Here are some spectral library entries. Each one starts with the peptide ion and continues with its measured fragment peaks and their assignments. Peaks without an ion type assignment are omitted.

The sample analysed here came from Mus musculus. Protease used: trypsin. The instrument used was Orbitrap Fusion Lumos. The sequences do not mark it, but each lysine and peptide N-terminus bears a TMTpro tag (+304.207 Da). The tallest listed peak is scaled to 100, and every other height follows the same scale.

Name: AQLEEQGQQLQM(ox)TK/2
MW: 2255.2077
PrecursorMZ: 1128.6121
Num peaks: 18
305.214 34 intact tag
348.255 22 a1
376.251 78 b1
451.319 100 y1
504.309 47 b2
552.365 59 y2
589.401 28 a3
617.391 65 b3
635.403 56 y3-CH4SO
699.401 22 y3
746.435 99 b4
763.463 27 y4-CH4SO
875.478 51 b5
1003.534 50 b6
1060.549 29 b7
1188.619 31 b8
1316.681 41 b9
1429.767 39 b10
Conf.: 0.99

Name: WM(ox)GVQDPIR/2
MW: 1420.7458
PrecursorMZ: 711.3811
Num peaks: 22
158.092 3 y1-NH3
175.119 24 y1
183.149 4 int(PI-CO)
211.144 3 int(PI)
271.176 2 y2-NH3
305.214 8 intact tag
367.245 3 y3-H2O
368.229 8 y3-NH3
385.256 100 y3
463.299 20 a1
491.294 11 b1
574.331 4 b2-CH4SO
631.353 2 b3-CH4SO
695.351 2 b3
730.421 4 b4-CH4SO
766.417 1 y7-H2O
784.431 5 y7
794.417 2 b4
858.478 3 b5-CH4SO
867.466 5 y8-CH4SO
973.506 25 b6-CH4SO
1037.504 8 b6
Conf.: 0.99

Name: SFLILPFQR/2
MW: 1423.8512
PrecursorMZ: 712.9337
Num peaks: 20
120.080 78 F immonium
175.118 74 y1
286.150 20 y2-NH3
305.214 100 intact tag
364.251 12 a1
373.187 22 int(PFQ)
392.246 27 b1
530.271 54 y4-NH3
539.314 36 b2
547.298 58 y4
624.402 12 a3
643.355 17 y5-NH3
652.399 78 b3
660.380 34 y5
737.489 13 a4
765.482 80 b4
773.465 16 y6
878.567 57 b5
886.547 16 y7
1033.619 20 y8
Conf.: 0.90
Could also be: SFLLLPFQR, 0.10

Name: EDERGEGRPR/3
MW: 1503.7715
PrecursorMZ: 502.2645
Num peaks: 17
112.087 7 R-NH3 immonium
157.108 8 y1-H2O
175.119 8 y1
272.171 13 y2
343.173 5 int(ERG)
405.720 4 y7-NH3++
417.718 5 b4++
434.257 7 b1
485.297 8 y4
496.259 17 precursor-H2O+++
527.755 6 y9-NH3++
549.283 92 b2
671.358 15 y6
827.460 10 y7
938.490 24 y8-H2O
956.502 100 y8
1071.526 7 y9
Conf.: 0.99

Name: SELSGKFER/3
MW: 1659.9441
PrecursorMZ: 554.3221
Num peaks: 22
112.087 6 R-NH3 immonium
120.079 22 F immonium
158.092 12 y1-NH3
175.119 100 y1
304.162 6 y2
305.214 24 intact tag
392.246 16 b1
434.204 7 y3-NH3
451.231 7 y3
493.294 8 a2
521.289 61 b2
577.363 10 int(SGK)
634.373 24 b3
721.404 12 b4
778.427 7 b5
923.526 6 y5-NH3
940.553 16 y5
1010.558 7 y6-NH3
1027.585 25 y6
1140.669 37 y7
1182.733 10 a6
1210.729 47 b6
Conf.: 0.99

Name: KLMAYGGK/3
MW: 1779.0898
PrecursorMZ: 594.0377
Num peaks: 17
136.076 16 Y immonium
305.214 88 intact tag
369.262 56 b1++
451.320 90 y1
508.343 31 y2
565.363 100 y3
636.886 14 b6++
728.425 80 y4
737.517 14 b1
799.464 58 y5
822.608 29 a2
850.601 49 b2
930.504 39 y6
981.641 77 b3
1043.587 43 y7
1052.679 75 b4
1215.742 33 b5
Conf.: 0.99